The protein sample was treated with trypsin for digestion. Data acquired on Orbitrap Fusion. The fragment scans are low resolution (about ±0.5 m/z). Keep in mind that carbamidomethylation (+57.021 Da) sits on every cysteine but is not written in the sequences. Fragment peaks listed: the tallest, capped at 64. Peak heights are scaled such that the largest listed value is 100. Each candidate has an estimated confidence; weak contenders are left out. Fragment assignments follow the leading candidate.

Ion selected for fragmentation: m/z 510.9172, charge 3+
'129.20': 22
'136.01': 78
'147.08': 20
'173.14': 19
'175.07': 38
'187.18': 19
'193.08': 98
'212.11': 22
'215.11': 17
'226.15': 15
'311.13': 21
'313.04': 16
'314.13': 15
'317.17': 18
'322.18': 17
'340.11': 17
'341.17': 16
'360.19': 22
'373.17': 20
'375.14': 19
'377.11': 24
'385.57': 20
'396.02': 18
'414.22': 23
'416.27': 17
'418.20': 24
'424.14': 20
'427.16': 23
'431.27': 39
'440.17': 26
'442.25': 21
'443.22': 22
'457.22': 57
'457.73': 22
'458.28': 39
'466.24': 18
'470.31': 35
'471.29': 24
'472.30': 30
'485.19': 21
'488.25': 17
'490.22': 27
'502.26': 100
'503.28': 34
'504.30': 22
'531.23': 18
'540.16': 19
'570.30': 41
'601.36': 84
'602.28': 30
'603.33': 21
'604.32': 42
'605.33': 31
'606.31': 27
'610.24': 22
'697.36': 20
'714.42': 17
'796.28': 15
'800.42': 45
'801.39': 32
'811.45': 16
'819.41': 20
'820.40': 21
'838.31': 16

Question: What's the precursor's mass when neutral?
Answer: (m/z − 1.00728) × 3 = 1529.730 Da.

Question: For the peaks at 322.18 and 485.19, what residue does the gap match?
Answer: Here the gap is 163.01, a match for tyrosine (Y) with its residue mass of 163.06.

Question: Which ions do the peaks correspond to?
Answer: 136.01 imm. Y | 175.07 y1 | 322.18 b3 | 377.11 y3 | 457.22 b8²⁺ | 472.30 y4-H2O | 485.19 b4 | 490.22 y4 | 820.40 y7

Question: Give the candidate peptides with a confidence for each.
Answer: LAHYPEDSQLMAR (99%)

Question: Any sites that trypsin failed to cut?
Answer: Count: 0.

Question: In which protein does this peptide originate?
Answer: ABC transporter related (Tery_0299, Q119P6), residues 108 to 120.

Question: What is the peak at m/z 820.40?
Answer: What appears at m/z 820.40 is y7, namely the last 7 residues (DSQLMAR), charge 1+.